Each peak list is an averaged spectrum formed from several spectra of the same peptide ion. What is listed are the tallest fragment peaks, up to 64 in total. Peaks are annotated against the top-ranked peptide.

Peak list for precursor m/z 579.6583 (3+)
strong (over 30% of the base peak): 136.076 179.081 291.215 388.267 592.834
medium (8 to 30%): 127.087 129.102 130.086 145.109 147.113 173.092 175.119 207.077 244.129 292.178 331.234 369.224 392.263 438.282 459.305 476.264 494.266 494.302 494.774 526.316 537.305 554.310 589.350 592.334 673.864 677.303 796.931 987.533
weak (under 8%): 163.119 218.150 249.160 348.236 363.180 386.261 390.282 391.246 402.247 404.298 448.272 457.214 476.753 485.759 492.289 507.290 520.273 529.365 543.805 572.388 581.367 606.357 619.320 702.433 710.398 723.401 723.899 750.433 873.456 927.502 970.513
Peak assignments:
175.119 y1 +R
369.224 y3 +PP
987.533 y8
494.266 y8(2+)
543.805 y9(2+) +V
592.334 y10(2+) +P
673.864 y11(2+) +Y
723.401 y12(2+) +V
292.178 b1 +(+144.10)-F
391.246 b2 +V
554.310 b3 +Y
750.433 b5 +PV
710.398 y6-17
873.456 y7-17
970.513 y8-17
485.759 y8-17(2+)
526.316 a3
619.320 int. PYTTR
136.076 imm Y
145.109 whole tag
494.774 y8(2+) iso1
592.834 y10(2+) iso1
723.899 y12(2+) iso1
Rank 1: (+144.10)-FVYPVPYTTRPPR
Confidence: very strong, 99%
Theoretical neutral mass: 1735.9532 Da
Explained intensity: 44%
Cleavages seen: 7 of 12
Order not shown by the fragments: P6-R10

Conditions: Sample: Plasmodium falciparum. Fragment ions were generated by HCD.